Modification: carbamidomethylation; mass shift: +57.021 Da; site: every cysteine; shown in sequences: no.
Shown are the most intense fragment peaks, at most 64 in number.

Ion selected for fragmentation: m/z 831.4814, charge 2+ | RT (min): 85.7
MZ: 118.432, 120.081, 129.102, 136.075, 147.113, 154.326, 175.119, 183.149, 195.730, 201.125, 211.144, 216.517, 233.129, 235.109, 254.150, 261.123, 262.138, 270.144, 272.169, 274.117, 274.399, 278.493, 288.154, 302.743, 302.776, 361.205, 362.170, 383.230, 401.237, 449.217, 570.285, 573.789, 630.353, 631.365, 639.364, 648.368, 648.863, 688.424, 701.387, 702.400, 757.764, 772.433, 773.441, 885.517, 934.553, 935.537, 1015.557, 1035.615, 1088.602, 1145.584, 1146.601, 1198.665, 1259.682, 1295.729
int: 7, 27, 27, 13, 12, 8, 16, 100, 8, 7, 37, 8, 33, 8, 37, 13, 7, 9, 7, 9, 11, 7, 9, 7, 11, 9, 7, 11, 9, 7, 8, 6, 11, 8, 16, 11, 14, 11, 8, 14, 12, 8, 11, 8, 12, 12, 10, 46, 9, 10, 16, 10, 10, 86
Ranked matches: {"GVPLPYTFVTLLVDK": "confident"}
Chemical formula: C81H128N16O21 | Mass error: +2.6 ppm | Intensity explained: 39% | Bonds covered: 9 of 14 | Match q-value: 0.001 | From protein: GH08048p (Dmel\CG1774, Q9V9W4) | Location: 160-174 | Protein's organism: Drosophila melanogaster | Measured neutral mass: 1660.948 Da | Residues whose order the peaks leave open: G1-P3, F8-V9, T10-L12
Assignments: y11 = 1295.729; y9 = 1035.615; b3 = 254.150; Imm-F = 120.081; a2 = 129.102; y11-H2O(2+) = 639.364; Imm-Y = 136.075; y8 = 934.553; y1 = 147.113; y11(2+) = 648.368; y6 = 688.424; y10 = 1198.665; y3 = 361.205; y2 = 262.138; internal PYT = 362.170

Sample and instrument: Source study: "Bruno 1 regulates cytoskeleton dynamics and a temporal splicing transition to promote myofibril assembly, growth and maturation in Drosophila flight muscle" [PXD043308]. Source organism: Drosophila melanogaster. Sample conditions: material: flight muscle. The proteins underwent trypsin digestion. MS/MS on Q Exactive HF, fragmentation by HCD.